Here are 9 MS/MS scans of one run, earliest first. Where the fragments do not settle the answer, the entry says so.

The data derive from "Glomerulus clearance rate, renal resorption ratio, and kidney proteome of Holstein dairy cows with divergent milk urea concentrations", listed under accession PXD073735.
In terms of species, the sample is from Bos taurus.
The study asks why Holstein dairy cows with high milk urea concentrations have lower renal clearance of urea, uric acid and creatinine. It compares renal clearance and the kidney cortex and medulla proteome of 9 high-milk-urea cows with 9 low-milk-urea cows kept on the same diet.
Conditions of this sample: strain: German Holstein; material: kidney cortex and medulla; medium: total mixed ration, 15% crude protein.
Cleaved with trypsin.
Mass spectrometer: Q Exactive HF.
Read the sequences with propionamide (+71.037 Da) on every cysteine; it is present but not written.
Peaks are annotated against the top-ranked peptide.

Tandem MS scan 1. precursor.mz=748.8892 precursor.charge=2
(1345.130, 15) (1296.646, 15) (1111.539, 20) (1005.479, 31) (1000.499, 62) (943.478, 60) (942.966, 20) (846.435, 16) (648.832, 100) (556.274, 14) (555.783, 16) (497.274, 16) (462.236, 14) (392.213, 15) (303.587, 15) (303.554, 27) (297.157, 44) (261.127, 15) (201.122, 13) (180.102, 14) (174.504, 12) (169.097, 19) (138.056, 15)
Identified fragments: 392.213: y4, 846.435: y8, 943.478: y9 +P, 1000.499: y10 +G, 1296.646: y13 +PAQ, 648.832: y13^2, 201.122: b2 +LS, 497.274: b5 +PAQ, 1111.539: y11-17, 555.783: y11-18^2, 556.274: y11-17^2, 169.097: int. PA, 297.157: int. PAQ
Potential peptides:
1. LSPAQGPPQTQSSAK, probability 90%

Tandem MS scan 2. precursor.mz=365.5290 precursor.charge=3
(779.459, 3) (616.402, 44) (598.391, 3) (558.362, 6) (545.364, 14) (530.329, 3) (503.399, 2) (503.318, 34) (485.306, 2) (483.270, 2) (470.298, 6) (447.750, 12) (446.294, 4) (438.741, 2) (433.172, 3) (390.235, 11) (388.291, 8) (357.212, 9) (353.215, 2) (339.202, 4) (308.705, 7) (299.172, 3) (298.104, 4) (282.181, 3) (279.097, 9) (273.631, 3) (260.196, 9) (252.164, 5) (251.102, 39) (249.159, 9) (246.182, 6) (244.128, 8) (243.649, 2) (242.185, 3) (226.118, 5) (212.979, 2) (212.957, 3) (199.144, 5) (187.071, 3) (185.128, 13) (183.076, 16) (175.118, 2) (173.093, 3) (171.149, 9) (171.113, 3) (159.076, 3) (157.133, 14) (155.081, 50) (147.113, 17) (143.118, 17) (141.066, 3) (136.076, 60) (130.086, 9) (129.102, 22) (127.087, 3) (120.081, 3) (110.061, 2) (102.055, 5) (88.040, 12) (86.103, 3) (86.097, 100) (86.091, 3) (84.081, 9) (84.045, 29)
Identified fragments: 147.113: y1 +K, 260.196: y2 +I, 388.291: y3 +K, 503.318: y4 +D, 252.164: y4^2, 616.402: y5 +I, 308.705: y5^2, 779.459: y6 +Y, 390.235: y6^2, 447.750: y7^2 +D, 483.270: y8^2 +A, 129.102: y1-18, 130.086: y1-17, 242.185: y2-18, 485.306: y4-18, 243.649: y4-17^2, 598.391: y5-18, 438.741: y7-18^2, 183.076: b2-18, 298.104: b3-18, 102.055: a1, 173.093: a2, 159.076: int. AD-28, 187.071: int. AD, 244.128: int. DK, 251.102: int. DY-28, 279.097: int. DY, 357.212: int. IDK, 470.298: int. IDKI, 84.045: immonium E-18, 84.081: immonium K-17, 86.097: immonium L/I, 88.040: immonium D, 136.076: immonium Y
Potential peptides:
1. EADYIDKIK, probability 99%

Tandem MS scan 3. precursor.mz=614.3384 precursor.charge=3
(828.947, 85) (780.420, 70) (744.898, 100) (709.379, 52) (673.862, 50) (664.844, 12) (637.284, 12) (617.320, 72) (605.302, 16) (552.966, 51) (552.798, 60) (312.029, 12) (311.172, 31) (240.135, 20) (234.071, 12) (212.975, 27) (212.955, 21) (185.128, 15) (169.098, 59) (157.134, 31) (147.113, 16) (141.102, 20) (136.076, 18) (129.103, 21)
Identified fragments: 552.798: y10^2, 617.320: y11^2 +E, 673.862: y12^2 +I, 709.379: y13^2 +A, 744.898: y14^2 +A, 780.420: y15^2 +A, 828.947: y16^2 +P, 552.966: y16^3, 185.128: b2 +AL, 157.134: a2, 141.102: int. PA-28, 169.098: int. PA, 240.135: int. PAA, 311.172: int. PAAA, 136.076: immonium Y
Potential peptides:
1. ALPAAAIEGPAYNRALSR, probability 90%

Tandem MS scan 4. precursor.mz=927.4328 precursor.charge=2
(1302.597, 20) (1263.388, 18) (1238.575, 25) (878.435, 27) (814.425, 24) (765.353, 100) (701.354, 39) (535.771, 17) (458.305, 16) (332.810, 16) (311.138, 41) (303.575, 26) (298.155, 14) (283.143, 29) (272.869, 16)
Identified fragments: 765.353: y7, 878.435: y8 +I, 1302.597: y12, 311.138: b2 +YF, 701.354: y7-64, 283.143: a2
Potential peptides:
1. YFLQGM[Oxidation]GYIPSASM[Oxidation]TR, probability 90%

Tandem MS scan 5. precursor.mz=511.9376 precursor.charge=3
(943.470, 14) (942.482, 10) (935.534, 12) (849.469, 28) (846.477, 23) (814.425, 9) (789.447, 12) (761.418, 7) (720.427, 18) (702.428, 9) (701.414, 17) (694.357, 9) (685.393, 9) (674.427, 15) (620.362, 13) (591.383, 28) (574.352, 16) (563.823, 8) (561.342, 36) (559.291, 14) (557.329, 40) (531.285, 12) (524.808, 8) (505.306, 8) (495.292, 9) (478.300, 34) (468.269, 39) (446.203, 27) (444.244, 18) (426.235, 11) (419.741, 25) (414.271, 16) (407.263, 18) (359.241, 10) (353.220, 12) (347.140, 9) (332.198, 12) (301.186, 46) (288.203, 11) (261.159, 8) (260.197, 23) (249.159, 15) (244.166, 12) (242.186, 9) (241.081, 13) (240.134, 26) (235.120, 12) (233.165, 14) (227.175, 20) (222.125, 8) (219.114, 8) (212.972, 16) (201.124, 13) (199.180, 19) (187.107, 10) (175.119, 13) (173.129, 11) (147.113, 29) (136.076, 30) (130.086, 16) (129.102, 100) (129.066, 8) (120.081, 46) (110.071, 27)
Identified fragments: 147.113: y1 +K, 244.166: y2 +P, 301.186: y3 +G, 414.271: y4 +I, 561.342: y5 +F, 674.427: y6 +I, 789.447: y7 +D, 846.477: y8 +G, 446.203: b5, 559.291: b6 +L, 129.102: y1-18, 130.086: y1-17, 495.292: b6-64, 219.114: a2, 347.140: int. M[Oxidation]AGA, 120.081: immonium F
Potential peptides:
1. VM[Oxidation]AGALEGDIFIGPK, probability 70%
2. VM[Oxidation]AGALEGDLFIGPK, probability 30%
Probably co-isolated: KVESLQEEIAFLK [z=3] - 260.197: y2, 407.263: y3, 444.244: b4, 478.300: y4, 557.329: b5, 591.383: y5, 685.393: b6, 720.427: y6, 849.469: y7, 943.470: b8

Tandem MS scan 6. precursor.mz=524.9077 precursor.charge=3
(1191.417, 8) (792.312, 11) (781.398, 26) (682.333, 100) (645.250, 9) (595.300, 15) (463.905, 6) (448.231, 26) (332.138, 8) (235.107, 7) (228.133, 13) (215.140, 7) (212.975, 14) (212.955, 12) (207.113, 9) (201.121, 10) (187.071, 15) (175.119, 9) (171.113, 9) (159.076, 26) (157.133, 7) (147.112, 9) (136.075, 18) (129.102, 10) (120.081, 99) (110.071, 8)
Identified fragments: 175.119: y1 +R, 448.231: y3 +VC, 595.300: y4 +F, 682.333: y5 +S, 781.398: y6 +V, 187.071: b2 +DA, 645.250: b6, 792.312: b7 +F, 332.138: y2-17, 159.076: a2, 207.113: int. SF-28, 235.107: int. SF, 120.081: immonium F
Potential peptides:
1. DADTQNFVSFVCR, probability 99%

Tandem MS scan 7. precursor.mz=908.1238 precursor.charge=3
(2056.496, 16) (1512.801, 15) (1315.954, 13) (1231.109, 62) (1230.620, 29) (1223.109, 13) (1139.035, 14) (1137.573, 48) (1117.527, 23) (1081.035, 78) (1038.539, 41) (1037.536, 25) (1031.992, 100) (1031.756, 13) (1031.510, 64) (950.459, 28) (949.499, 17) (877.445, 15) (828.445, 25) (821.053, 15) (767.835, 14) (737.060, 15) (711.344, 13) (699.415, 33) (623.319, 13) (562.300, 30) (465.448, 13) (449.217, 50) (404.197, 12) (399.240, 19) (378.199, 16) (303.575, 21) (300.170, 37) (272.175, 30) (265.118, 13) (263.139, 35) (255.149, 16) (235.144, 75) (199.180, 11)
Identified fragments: 699.415: y6, 828.445: y7 +E, 1117.527: y9 +CD, 623.319: y10^2 +K, 1512.801: y13 +GPL, 1031.510: y17^2, 1081.035: y18^2 +V, 1137.573: y19^2 +L, 1230.620: y20^2 +W, 263.139: b2 +YV, 449.217: b3 +W, 562.300: b4 +L, 235.144: a2, 272.175: int. WL-28, 300.170: int. WL, 399.240: int. VWL
Potential peptides:
1. YVWLVYEQEGPLKCDEPILSNR, probability 90%

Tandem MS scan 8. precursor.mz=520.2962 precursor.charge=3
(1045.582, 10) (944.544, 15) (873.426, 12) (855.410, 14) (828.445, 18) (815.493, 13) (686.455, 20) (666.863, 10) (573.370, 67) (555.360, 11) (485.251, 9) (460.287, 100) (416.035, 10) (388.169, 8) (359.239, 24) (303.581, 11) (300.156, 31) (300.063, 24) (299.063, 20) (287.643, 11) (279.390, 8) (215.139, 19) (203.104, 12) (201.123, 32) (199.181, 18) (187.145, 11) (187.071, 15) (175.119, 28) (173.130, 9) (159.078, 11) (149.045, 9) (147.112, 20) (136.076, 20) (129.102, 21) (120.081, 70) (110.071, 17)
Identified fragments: 175.119: y1 +R, 359.239: y3 +LA, 460.287: y4 +T, 573.370: y5 +L, 686.455: y6 +I, 815.493: y7 +E, 944.544: y8 +E, 1045.582: y9 +T, 187.071: b2 +AD, 300.156: b3 +L, 873.426: b8, 555.360: y5-18, 855.410: b8-18, 159.078: a2, 187.145: int. LT-28, 203.104: int. TT, 215.139: int. LT
Potential peptides:
1. ADLLTTEEILTLAR, probability 99%

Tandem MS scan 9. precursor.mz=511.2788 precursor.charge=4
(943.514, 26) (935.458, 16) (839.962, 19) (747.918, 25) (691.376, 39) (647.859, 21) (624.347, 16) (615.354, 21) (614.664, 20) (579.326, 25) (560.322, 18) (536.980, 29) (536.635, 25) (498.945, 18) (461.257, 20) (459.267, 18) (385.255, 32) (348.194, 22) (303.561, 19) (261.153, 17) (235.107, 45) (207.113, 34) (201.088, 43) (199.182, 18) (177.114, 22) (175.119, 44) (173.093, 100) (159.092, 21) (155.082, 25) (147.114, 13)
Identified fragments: 175.119: y1 +R, 385.255: y3 +PL, 943.514: y8, 579.326: y10^2 +TL, 647.859: y11^2 +H, 691.376: y12^2 +S, 461.257: y12^3, 747.918: y13^2 +L, 498.945: y13^3, 536.635: y14^3 +L, 839.962: y15^2 +A, 560.322: y15^3, 614.664: y16^3 +Y, 201.088: b2 +AE, 173.093: a2, 207.113: int. YA-28, 235.107: int. YA, 348.194: int. YAL
Potential peptides:
1. AEYALLSHTLEEATKPLR, probability 99%